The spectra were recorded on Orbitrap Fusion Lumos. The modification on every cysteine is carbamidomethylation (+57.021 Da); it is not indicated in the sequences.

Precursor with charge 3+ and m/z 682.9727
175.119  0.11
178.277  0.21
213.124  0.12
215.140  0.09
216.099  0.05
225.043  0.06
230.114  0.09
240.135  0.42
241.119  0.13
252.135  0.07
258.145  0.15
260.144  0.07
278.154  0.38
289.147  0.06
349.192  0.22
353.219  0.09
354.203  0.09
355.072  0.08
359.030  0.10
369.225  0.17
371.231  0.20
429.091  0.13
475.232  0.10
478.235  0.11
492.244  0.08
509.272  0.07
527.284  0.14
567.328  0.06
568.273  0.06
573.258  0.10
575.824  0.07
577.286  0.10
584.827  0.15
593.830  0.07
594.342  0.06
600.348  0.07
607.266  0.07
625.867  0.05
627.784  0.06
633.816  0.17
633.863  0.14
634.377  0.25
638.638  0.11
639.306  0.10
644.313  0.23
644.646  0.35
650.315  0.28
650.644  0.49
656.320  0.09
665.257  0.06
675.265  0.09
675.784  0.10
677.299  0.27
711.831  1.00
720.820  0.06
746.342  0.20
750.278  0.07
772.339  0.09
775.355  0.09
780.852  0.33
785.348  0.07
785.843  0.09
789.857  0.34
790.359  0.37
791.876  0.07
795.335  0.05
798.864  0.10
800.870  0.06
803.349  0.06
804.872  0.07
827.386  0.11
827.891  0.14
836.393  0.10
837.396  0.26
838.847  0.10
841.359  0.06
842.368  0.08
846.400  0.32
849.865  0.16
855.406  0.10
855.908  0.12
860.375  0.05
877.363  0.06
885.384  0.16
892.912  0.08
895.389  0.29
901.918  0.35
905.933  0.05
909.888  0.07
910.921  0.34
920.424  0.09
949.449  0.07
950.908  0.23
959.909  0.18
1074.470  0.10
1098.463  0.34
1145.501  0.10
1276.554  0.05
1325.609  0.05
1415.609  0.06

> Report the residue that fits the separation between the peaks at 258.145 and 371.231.
The gap comes to 113.086. The residue that fits is leucine or isoleucine (L/I), residue mass 113.084.

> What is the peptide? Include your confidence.
KEISS[Phospho]PARPCSFEEAMK, 0.98

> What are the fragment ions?
b2-H2O	240.135
b2-NH3	241.119
b2	258.145
y2-H2O	260.144
y2	278.154
y3	349.192
b3-H2O	353.219
b3-NH3	354.203
b3	371.231
b8++	475.232
y4	478.235
b5-H3PO4	527.284
y10++	627.784
p-H3PO4+++	650.315
p-H3PO4+++ isotope	650.644
p-NH3+++	677.299
y12++	711.831
b12++	720.820
y13-H3PO4++	746.342
int PCSFEE	750.278
b13++	785.348
b13++ isotope	785.843
y14-H3PO4++	789.857
y14-H3PO4++ isotope	790.359
y13++	795.335
b14-H3PO4++	800.870
b15-H3PO4++	836.393
y14++	838.847
y15-H3PO4++	846.400
b14++	849.865
b15++	885.384
y15++	895.389
b16-H3PO4++	901.918
y16-H3PO4++	910.921
b8	949.449
b16++	950.908
y16++	959.909
y9	1098.463
b11-NH3	1276.554
y11	1325.609

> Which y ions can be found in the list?
y2, y3, y4, y9, y10, y11, y12, y13, y14, y15 and y16.